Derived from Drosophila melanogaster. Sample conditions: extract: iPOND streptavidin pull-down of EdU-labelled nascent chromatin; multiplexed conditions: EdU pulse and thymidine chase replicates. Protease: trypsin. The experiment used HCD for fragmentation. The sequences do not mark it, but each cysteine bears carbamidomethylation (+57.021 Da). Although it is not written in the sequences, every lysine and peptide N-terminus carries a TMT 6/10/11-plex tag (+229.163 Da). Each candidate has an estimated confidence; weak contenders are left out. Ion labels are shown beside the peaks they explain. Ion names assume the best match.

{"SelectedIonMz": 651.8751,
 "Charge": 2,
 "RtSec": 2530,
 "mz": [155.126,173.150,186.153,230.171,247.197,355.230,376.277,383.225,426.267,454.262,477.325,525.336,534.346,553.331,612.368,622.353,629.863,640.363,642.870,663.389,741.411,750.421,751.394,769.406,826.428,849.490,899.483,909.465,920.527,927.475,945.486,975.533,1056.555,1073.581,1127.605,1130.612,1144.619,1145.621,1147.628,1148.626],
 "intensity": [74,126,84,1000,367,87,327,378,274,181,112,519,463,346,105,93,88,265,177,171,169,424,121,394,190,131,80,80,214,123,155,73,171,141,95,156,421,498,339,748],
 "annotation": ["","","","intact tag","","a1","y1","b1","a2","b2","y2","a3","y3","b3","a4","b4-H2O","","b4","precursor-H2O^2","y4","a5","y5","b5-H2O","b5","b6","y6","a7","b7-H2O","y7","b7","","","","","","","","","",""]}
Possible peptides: {"H[Oxidation]AVSEGTK": 0.90}
Mods: oxidation on H1
Formula: C50[13C]8H97N13[15N]2O18
Intensity explained: 64%
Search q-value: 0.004
Measured neutral mass: 1301.736 Da